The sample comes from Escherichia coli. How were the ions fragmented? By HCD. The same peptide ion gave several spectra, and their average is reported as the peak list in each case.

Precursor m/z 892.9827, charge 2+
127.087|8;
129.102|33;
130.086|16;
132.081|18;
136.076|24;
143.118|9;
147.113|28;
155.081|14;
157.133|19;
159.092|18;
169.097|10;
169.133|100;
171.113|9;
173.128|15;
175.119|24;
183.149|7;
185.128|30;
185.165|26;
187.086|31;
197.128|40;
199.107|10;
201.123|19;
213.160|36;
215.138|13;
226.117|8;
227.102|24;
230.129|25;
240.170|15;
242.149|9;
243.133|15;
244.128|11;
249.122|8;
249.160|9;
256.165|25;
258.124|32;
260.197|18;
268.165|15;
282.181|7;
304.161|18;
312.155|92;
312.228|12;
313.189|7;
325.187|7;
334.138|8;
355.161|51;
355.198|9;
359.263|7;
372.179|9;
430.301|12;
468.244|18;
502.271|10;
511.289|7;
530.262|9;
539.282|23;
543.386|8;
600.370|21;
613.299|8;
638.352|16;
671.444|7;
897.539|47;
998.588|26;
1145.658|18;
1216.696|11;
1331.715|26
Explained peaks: 147.113: y(1) +K, 260.197: y(2) +L, 359.263: y(3) +V, 430.301: y(4) +A, 543.386: y(5) +L, 671.444: y(6) +Q, 897.539: y(8) +PE, 998.588: y(9) +T, 1145.658: y(10) +F, 1216.696: y(11) +A, 1331.715: y(12) +D, 258.124: b(2) +AW, 129.102: y(1)-H2O, 130.086: y(1)-NH3, 230.129: a(2), 312.155: int(PVD), 313.189: int(QLA), 334.138: int(DAF), 355.161: int(PEQ), 468.244: int(PEQL), 530.262: int(PVDAF), 539.282: int(PEQLA), 638.352: int(PEQLAV), 159.092: imm. W
Suggested sequence: AWPVDAFTPEQLAVLK, almost certain
Intensity explained: 44% | Bond coverage: 12 of 15